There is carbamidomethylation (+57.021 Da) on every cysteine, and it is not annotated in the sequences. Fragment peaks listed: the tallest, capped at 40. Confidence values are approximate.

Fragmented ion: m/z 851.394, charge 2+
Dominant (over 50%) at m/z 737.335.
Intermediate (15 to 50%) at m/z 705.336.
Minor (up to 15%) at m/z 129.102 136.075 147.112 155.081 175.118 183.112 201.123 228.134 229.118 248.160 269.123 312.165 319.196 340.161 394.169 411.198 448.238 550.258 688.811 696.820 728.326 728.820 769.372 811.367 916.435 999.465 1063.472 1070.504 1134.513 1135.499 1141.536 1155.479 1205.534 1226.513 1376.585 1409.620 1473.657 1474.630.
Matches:
- EVPGNAAM[Oxidation]FGTYEATK (prob. 99%)
Molecular formula: C74H112N18O26S; Matched intensity: 85%; Bond coverage: 11 of 15; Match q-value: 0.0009; Precursor neutral mass: 1700.773 Da
Matched peaks: y14++ (737.335); y14-CH4SO++ (705.336); internal-PGN (269.123); a2 (201.123); y10 (1134.513); y8 (916.435); y14-NH3++ (728.820); internal-PGNA (340.161); y9 (1063.472); y14 (1473.657); y7 (769.372); y1 (147.112); y1-H2O (129.102); y2 (248.160); y14-H2O++ (728.326); internal-PGNAA (411.198); internal-PG (155.081); y11 (1205.534); y3 (319.196); b2 (229.118); y4 (448.238); b6-H2O (550.258); Imm-Y (136.075); y13++ (688.811)

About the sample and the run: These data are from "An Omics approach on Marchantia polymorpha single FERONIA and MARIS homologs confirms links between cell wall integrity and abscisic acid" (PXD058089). The biological source of the sample is Marchantia polymorpha. Experimental condition: run type: fraction series; material: thallus with rhizoids; pooled conditions: Tak-1, Tak-2, Mpfer-1, Mpmri-1; extract: strong cation exchange fractionation; fraction: SCX fraction 5. Proteins were proteolysed with trypsin. Spectra were recorded on Q Exactive Plus using HCD fragmentation.